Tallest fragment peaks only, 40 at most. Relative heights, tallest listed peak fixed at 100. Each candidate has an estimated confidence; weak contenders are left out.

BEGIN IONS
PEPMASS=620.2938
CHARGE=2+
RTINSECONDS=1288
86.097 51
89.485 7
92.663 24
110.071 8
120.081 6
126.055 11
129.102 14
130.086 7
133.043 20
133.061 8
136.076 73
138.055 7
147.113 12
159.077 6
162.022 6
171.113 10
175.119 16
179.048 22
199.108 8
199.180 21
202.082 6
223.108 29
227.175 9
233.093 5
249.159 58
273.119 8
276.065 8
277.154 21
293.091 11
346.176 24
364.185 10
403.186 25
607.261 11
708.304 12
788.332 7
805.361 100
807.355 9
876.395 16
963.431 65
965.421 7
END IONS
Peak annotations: 175.119 = y1; 607.261 = y5; 708.304 = y6; 805.361 = y7; 403.186 = y7^2+; 876.395 = y8; 963.431 = y9; 277.154 = b2; 364.185 = b3; 788.332 = y7-17; 346.176 = b3-18; 249.159 = a2; 159.077 = internal-SA; 171.113 = internal-PT-28; 199.108 = internal-PT; 86.097 = immonium L/I; 133.043 = immonium C(cam); 136.076 = immonium Y
Best hit: LYSAPTSC[Carbamidomethyl]QGR
Certainty: 0.99
Mods: carbamidomethylation on C8
Elemental formula: C51H82N16O18S
Calculated monoisotopic mass: 1238.5714 Da
Mass error: +1.4 ppm
Share of listed intensity explained: 69%
Backbone bonds with an ion: 6 of 10
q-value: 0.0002
Protein's organism: Homo sapiens
Observed mass: 1238.573 Da
Termini: one end was not made by the enzyme

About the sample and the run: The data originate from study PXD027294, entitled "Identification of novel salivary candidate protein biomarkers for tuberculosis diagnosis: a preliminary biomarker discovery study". The sample material stems from Homo sapiens. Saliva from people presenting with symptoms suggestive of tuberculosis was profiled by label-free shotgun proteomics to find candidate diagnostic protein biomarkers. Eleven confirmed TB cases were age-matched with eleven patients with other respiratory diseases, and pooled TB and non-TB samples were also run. Conditions of this sample: material: saliva. The protease here was trypsin. The measurements used Q Exactive as the mass spectrometer and HCD for fragmentation.